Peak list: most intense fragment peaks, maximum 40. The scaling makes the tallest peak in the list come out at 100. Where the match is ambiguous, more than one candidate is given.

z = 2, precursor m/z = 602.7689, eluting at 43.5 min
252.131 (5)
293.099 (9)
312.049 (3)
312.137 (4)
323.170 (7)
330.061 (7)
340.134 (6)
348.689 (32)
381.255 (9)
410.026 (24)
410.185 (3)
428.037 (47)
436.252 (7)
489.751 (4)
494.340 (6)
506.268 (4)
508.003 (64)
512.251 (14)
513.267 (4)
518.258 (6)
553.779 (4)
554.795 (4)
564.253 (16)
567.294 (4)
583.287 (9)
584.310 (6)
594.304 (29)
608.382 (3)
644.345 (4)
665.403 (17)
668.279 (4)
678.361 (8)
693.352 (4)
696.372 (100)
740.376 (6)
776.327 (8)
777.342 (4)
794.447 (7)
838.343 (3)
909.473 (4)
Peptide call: AGS(+79.97)DEGNLSLR(+6.02)
Conf.: good
Other contenders: nothing close
Chemical formula: C38[13C]6H76N15O22P | Theoretical neutral mass: 1203.5228 Da | Bond coverage: 6 of 10 | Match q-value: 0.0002 | From protein: Unconventional myosin-XVIIIb (MYO18B, Q8IUG5) | Protein's organism: Homo sapiens | Precursor neutral mass: 1203.523 Da
Annotation:
* 665.403 = y6
* 381.255 = y3
* 794.447 = y7
* 518.258 = y10-H3PO4++
* 494.340 = y4
* 553.779 = p-H3PO4++
* 489.751 = y9-H3PO4++
* 909.473 = y8
* 608.382 = y5

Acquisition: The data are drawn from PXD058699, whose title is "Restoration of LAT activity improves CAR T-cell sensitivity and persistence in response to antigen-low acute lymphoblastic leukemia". Species sampled: Homo sapiens. Recorded for this sample: strain: Jurkat (CD22BBz CAR clone) co-incubated with NALM6; material: cells; time: 15 min co-incubation; extract: phosphopeptides (TiO2 and Fe-NTA enrichment); fraction: high pH fraction 5. Protein digestion was performed with trypsin. MS/MS on Q Exactive HF-X, fragmentation by HCD.